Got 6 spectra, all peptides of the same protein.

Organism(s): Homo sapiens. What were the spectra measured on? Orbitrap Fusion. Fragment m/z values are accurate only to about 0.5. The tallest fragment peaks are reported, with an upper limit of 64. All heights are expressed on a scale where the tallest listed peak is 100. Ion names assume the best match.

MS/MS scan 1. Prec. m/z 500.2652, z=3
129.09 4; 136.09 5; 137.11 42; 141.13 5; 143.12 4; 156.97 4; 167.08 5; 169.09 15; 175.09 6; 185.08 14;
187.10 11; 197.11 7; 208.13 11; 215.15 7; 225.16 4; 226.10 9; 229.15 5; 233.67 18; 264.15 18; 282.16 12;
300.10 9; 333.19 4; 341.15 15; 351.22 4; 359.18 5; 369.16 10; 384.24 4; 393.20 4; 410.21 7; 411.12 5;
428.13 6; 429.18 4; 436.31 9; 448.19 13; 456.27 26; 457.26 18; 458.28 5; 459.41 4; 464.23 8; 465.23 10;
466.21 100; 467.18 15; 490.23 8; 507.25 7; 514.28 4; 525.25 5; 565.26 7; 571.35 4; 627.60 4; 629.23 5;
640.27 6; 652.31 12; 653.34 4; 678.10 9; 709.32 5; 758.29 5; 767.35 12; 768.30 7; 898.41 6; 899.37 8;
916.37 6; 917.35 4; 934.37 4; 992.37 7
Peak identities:
y1 +R[Label:13C(6)15N(4)] 185.08
y2 +P 282.16
y3 +S 369.16
y4 +P 466.21
y4²⁺ 233.67
y5 +V 565.26
y6 +S 652.31
y7 +D 767.35
y7²⁺ 384.24
y9 +PQ 992.37
b2 +AK[Label:13C(6)15N(2)] 208.13
b5 +PAM 507.25
b9 934.37
y1-H2O 167.08
y2-H2O 264.15
y3-H2O 351.22
b4-NH3 359.18
b5-NH3 490.23
b9-H2O 916.37
y8²⁺ or y4-H2O 448.19
y4 M+1 467.18
y6 M+1 653.34
y7 M+1 768.30
Interpretation: AK[Label:13C(6)15N(2)]PAMPQDSVPSPR[Label:13C(6)15N(4)]
Confidence: almost certain
Not ruled out: n/a

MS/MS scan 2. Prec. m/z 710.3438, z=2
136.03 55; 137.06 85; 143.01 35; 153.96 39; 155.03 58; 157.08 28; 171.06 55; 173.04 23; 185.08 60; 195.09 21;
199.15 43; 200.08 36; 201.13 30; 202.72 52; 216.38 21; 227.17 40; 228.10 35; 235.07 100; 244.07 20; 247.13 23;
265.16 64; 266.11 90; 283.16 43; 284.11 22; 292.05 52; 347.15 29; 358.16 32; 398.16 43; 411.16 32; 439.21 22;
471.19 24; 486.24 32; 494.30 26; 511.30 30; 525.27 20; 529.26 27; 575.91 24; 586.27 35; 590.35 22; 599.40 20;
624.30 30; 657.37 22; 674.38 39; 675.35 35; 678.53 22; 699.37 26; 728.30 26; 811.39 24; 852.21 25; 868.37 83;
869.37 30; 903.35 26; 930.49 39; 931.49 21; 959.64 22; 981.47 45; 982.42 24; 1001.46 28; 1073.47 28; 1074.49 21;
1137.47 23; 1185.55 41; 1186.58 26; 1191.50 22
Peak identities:
y1 +K[Label:13C(6)15N(2)] 155.03
y2 +Q 283.16
y3 +D 398.16
y4 +L 511.30
y5 +Y 674.38
y6 +H 811.39
y7 +G 868.37
y8 +I 981.47
y10 +GF 1185.55
b2 +SM[Oxidation] 235.07
b3 +G 292.05
b4 +F 439.21
b10 1137.47
y1-H2O 137.06
y2-H2O 265.16
y4-NH3 494.30
y5-NH3 657.37
b7-H2O 728.30
a4 411.16
imm. Y 136.03
y7 M+1 869.37
y8 M+1 982.42
y10 M+1 1186.58
Interpretation: SM[Oxidation]GFIGHYLDQK[Label:13C(6)15N(2)]
Confidence: almost certain
Not ruled out: n/a

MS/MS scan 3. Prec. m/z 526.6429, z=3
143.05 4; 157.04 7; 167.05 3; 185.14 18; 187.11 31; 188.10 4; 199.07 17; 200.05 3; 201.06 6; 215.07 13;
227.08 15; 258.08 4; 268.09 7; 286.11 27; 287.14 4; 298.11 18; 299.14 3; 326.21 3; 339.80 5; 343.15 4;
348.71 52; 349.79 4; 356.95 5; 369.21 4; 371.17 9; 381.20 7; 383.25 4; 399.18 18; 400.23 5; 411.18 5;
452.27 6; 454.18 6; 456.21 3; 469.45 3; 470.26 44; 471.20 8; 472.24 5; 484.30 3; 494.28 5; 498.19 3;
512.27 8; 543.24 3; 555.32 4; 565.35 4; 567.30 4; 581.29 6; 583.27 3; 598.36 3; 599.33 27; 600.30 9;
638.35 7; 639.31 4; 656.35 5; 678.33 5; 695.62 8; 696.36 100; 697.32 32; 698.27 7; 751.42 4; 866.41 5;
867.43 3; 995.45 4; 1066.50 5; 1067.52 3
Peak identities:
y1 +R[Label:13C(6)15N(4)] 185.14
y4 +ALT 470.26
y5 +E 599.33
y6 +P 696.36
y6²⁺ 348.71
y8 +GI 866.41
y9 +E 995.45
y9²⁺ 498.19
y10 +A 1066.50
b2 +TI 215.07
b5 +AII 512.27
b6 +A 583.27
y1-H2O 167.05
y4-H2O 452.27
y6-H2O 678.33
b5-H2O 494.28
b6-H2O 565.35
b8-H2O 751.42
a2 187.11
a3 258.08
a4 371.17
a5 484.30
y2 or b3 286.11
y3 or b4 399.18
y4 M+1 471.20
y5 M+1 600.30
y8 M+1 867.43
y10 M+1 1067.52
Interpretation: TIAIIAEGIPEALTR[Label:13C(6)15N(4)]
Confidence: almost certain
Not ruled out: n/a

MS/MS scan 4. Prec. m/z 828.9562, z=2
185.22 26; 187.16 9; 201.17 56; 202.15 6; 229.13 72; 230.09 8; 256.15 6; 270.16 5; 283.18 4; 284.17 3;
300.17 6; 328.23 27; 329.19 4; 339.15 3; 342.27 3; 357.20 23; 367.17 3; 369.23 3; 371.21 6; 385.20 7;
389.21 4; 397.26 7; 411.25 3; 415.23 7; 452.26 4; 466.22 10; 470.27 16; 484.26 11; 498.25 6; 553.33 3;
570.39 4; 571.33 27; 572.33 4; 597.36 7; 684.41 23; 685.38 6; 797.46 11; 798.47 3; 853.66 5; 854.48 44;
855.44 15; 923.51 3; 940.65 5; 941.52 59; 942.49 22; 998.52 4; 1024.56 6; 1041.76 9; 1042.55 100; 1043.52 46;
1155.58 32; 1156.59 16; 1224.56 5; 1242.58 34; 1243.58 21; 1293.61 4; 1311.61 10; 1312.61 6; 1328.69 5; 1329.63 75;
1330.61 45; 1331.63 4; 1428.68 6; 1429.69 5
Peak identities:
y1 +R[Label:13C(6)15N(4)] 185.22
y3 +GD 357.20
y4 +I 470.27
y5 +T 571.33
y6 +L 684.41
y7 +L 797.46
y8 +G 854.48
y9 +S 941.52
y10 +T 1042.55
y11 +L 1155.58
y12 +S 1242.58
y13 +S 1329.63
y14 +V 1428.68
b2 +DL 229.13
b3 +V 328.23
b4 +S 415.23
y2-NH3 283.18
y3-H2O 339.15
y4-H2O 452.26
y5-H2O 553.33
y9-H2O 923.51
y10-H2O 1024.56
b4-H2O 397.26
b5-H2O 484.26
b6-H2O 597.36
a2 201.17
y5 M+1 572.33
y6 M+1 685.38
y7 M+1 798.47
y8 M+1 855.44
y9 M+1 942.49
y10 M+1 1043.52
y11 M+1 1156.59
y12 M+1 1243.58
y13 M+1 1330.61
y14 M+1 1429.69
Interpretation: DLVSSLTSGLLTIGDR[Label:13C(6)15N(4)]
Confidence: almost certain
Not ruled out: n/a

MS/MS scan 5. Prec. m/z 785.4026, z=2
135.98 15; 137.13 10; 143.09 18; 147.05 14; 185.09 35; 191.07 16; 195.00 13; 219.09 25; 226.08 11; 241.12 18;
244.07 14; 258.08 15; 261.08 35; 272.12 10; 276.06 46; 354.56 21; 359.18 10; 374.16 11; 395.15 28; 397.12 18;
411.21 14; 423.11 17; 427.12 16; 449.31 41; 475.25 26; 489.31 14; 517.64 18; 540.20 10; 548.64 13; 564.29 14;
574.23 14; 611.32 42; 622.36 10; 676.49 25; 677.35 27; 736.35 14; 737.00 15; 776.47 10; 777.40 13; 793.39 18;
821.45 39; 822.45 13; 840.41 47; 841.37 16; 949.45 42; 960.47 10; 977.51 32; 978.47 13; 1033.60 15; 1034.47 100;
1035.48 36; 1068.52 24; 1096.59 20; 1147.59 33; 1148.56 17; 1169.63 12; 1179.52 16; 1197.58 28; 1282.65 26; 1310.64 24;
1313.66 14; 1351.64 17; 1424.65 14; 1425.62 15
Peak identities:
y1 +R[Label:13C(6)15N(4)] 185.09
y3 +QK[Label:13C(6)15N(2)] 449.31
y4 +D 564.29
y5 +L 677.35
y6 +Y 840.41
y7 +H 977.51
y7²⁺ 489.31
y8 +G 1034.47
y9 +I 1147.59
y9²⁺ 574.23
y11 +GF 1351.64
y11²⁺ 676.49
b2 +SM 219.09
b3 +G 276.06
b4 +F 423.11
y7-NH3 960.47
b3-H2O 258.08
a2 191.07
a4 395.15
parent-H2O²⁺ 776.47
imm. Y 135.98
y6 M+1 841.37
y7 M+1 978.47
y8 M+1 1035.48
y9 M+1 1148.56
Interpretation: SMGFIGHYLDQK[Label:13C(6)15N(2)]R[Label:13C(6)15N(4)]
Confidence: almost certain
Not ruled out: n/a

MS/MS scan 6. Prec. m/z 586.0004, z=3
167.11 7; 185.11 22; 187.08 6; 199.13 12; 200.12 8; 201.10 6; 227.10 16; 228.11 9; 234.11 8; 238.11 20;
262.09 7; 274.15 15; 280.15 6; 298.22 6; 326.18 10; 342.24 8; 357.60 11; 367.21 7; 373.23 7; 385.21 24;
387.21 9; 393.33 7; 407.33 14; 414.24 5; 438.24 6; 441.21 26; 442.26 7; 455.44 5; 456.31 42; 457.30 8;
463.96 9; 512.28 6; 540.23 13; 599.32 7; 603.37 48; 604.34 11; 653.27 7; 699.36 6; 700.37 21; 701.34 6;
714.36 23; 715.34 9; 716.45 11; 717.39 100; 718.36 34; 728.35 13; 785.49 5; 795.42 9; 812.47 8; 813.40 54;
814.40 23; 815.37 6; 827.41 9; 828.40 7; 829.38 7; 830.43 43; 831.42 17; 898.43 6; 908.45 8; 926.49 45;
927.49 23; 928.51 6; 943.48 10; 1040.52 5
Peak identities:
y1 +R[Label:13C(6)15N(4)] 185.11
y2 +L 298.22
y3 +S 385.21
y4 +A 456.31
y5 +F 603.37
y6 +N 717.39
y7 +I 830.43
y8 +L 943.48
b2 +K[Label:13C(6)15N(2)]H 274.15
b5 +PEV 599.32
b6 +D 714.36
b6²⁺ 357.60
b7 +V 813.40
b7²⁺ 407.33
b8 +L 926.49
b8²⁺ 463.96
y1-H2O 167.11
y2-H2O 280.15
y3-H2O 367.21
y4-H2O 438.24
y6-H2O 699.36
y6-NH3 700.37
y7-H2O 812.47
b7-H2O 795.42
b8-H2O 908.45
y4 M+1 457.30
y5 M+1 604.34
y6-NH3 M+1 701.34
b6 M+1 715.34
y6 M+1 718.36
b7 M+1 814.40
y7 M+1 831.42
b8 M+1 927.49
Interpretation: K[Label:13C(6)15N(2)]HPEVDVLINFASLR[Label:13C(6)15N(4)]
Confidence: almost certain
Not ruled out: n/a

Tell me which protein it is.
ATP-citrate synthase (ACLY, P53396).

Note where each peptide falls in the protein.
AKPAMPQDSVPSPR (470-483), KHPEVDVLINFASLR (562-576), TIAIIAEGIPEALTR (593-607), DLVSSLTSGLLTIGDR (919-934), SMGFIGHYLDQK (1066-1077), SMGFIGHYLDQKR (1066-1078).

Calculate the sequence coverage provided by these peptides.
Of 1101 residues, they cover 73 (7%).